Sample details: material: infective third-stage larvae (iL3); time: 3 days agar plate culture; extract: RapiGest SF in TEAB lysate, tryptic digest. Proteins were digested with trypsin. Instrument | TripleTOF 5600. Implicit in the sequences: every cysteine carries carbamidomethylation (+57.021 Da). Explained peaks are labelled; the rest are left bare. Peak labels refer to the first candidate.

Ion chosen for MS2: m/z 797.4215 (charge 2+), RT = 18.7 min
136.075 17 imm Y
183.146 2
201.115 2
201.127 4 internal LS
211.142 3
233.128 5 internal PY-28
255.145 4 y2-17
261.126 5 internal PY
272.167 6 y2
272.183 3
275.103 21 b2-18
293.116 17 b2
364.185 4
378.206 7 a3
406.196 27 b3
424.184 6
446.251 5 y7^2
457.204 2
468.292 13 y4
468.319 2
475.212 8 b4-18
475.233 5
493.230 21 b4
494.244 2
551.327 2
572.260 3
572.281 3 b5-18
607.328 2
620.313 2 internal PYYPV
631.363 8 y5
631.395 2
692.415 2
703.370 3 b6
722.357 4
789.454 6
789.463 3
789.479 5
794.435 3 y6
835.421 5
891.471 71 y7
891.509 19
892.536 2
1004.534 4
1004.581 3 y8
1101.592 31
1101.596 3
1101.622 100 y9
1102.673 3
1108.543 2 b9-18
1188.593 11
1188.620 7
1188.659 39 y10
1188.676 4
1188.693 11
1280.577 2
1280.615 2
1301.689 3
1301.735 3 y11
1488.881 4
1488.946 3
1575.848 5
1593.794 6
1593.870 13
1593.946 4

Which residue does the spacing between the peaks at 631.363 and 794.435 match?
gap=163.072; residue=tyrosine (Y); residue mass=163.063

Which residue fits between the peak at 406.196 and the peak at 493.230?
The gap comes to 87.034. The residue that fits is serine (S), residue mass 87.032.

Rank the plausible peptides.
(+42.01)-SYLSPLPYYPVPR
Certainty: 0.99